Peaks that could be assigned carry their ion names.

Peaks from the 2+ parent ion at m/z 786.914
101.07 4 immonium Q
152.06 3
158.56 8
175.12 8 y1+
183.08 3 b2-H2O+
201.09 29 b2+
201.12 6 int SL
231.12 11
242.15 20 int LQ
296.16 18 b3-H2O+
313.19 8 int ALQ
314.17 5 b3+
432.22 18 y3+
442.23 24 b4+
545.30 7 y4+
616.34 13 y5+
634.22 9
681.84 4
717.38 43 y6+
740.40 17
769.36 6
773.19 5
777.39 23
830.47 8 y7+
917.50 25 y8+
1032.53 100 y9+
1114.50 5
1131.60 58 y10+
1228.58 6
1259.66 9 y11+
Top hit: EALQVDSLTAIQER (prob. 99%)
PTMs: none
Intensity explained: 81%
Protein match: Thymidine kinase (tdk, P23331)
Position in protein: 188-201
Taxon: Escherichia coli

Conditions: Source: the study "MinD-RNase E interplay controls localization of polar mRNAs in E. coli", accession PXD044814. Sample source (organism): Escherichia coli. Minicells purified and lysed; anti-GFP pull-down of MS2-GFP-bound mRNA-protein complexes; on-bead trypsin digestion, C18 stage tips; nano-UPLC (Easy-nLC1000) 240-min gradient on Q Exactive Plus, HCD; MaxQuant/Perseus analysis. Sample conditions: strain: chi1488 (minicell-producing); material: minicells (cell poles); extract: anti-GFP pull-down of MS2-GFP-bound RNA, on-bead tryptic digest. The protein sample was treated with trypsin for digestion. Instrument for these spectra: Q Exactive Plus. Multiply charged fragments may be listed at their singly charged m/z, since the data were charge-deconvoluted.